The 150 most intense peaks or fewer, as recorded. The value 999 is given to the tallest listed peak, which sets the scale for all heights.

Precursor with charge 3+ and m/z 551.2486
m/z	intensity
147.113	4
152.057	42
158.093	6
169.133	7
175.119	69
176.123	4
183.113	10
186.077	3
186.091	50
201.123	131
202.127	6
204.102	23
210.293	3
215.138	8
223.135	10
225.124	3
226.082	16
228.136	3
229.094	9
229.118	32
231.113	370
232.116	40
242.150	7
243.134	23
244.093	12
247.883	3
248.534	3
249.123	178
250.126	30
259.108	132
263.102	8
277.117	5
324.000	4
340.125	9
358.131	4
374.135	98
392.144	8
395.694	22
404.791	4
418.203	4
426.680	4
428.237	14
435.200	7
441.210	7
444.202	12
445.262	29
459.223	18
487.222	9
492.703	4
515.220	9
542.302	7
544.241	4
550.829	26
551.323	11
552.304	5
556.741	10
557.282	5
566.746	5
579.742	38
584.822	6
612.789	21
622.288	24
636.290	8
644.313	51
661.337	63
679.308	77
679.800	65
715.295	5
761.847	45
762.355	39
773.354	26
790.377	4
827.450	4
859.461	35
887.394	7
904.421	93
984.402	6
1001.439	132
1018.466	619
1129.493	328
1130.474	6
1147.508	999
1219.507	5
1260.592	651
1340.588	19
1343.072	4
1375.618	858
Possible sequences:
1) EFDLENNESENRR (0.99)
Mods: none
Elemental formula: C66H102N22O28
Precursor mass error: +0.4 ppm
Share of listed intensity explained: 85%
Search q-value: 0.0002
Precursor neutral mass: 1650.724 Da
Explained peaks:
mz,ion
175.119,y1
445.262,y3
223.135,y3^2
661.337,y5
790.377,y6
395.694,y6^2
904.421,y7
1018.466,y8
1147.508,y9
1260.592,y10
1375.618,y11
761.847,y12^2
277.117,b2
392.144,b3
158.093,y1-NH3
428.237,y3-NH3
557.282,y4-NH3
644.313,y5-NH3
773.354,y6-NH3
887.394,y7-NH3
444.202,y7-NH3^2
1001.439,y8-NH3
1129.493,y9-H2O
1130.474,y9-NH3
622.288,y10-NH3^2
679.308,y11-H2O^2
679.800,y11-NH3^2
259.108,b2-H2O
374.135,b3-H2O
487.222,b4-H2O
249.123,a2
201.123,internal-DL-CO
215.138,internal-LE-CO
225.124,internal-LE-H2O
226.082,internal-EN-H2O
229.094,internal-NN
229.118,internal-DL
243.134,internal-LE
244.093,internal-EN
263.102,internal-FD
176.123,y1 isotope
202.127,internal-DL-CO isotope
250.126,a2 isotope
762.355,y12^2 isotope

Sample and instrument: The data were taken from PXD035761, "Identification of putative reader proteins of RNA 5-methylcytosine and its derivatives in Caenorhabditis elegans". Origin (species): Caenorhabditis elegans. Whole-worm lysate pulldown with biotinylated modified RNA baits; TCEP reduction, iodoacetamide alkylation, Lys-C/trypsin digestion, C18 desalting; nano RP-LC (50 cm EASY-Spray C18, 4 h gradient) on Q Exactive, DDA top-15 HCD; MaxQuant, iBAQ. Sample conditions: material: whole worm lysate, RNA bait pulldown; time: gravid adult; medium: NGM plates with E. coli HB101. The enzyme used for digestion was trypsin. The spectra were recorded on Q Exactive. Fragment m/z values are singly charged equivalents where a charge could be assigned, and as recorded otherwise.